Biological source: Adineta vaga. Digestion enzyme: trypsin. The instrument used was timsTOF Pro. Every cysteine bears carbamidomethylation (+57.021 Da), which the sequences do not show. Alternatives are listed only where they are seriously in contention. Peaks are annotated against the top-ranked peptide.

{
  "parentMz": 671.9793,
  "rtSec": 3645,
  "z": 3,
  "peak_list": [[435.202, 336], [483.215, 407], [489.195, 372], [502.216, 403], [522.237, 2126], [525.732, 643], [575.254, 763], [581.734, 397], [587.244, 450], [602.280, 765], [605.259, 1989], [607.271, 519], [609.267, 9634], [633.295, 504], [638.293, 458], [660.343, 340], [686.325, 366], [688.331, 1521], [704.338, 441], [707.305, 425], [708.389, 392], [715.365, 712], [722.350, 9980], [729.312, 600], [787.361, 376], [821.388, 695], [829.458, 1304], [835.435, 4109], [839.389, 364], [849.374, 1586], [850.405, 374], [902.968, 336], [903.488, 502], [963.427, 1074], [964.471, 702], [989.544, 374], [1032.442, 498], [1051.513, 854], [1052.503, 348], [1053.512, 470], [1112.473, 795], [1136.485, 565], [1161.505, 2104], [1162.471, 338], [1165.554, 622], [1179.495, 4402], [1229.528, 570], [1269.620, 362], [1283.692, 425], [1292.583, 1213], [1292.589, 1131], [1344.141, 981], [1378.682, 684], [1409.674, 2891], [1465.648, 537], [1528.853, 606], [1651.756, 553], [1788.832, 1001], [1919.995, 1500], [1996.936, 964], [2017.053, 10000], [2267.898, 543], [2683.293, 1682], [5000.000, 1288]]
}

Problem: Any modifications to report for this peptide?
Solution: The answer is no.

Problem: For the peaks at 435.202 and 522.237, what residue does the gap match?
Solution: Gap: 87.035 | Match: serine (S) | Residue mass: 87.032

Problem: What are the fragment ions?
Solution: 435.202 = y3 +MER, 522.237 = y4 +S, 609.267 = y5 +S, 722.350 = y6 +L, 835.435 = y7 +L, 964.471 = y8 +E, 1051.513 = y9 +S, 1165.554 = y10 +N, 1409.674 = y12 +PF, 605.259 = b5, 849.374 = b7 +PF, 963.427 = b8 +N, 525.732 = b9^2 +S, 1179.495 = b10 +E, 1292.583 = b11 +L, 704.338 = y6-H2O, 587.244 = b5-H2O, 1032.442 = b9-H2O, 1162.471 = b10-NH3, 581.734 = b10-NH3^2, 821.388 = a7, 688.331 = internal PFNSEL

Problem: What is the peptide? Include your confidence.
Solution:
1. MKDTEPFNSELLSSMER 99%

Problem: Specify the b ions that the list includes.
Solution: b5, b7, b8, b9, b10 and b11.

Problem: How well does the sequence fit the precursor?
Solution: The error is -1.1 ppm relative to the theoretical m/z of 671.9801.

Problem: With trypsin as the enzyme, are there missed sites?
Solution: Missed after K2; count 1.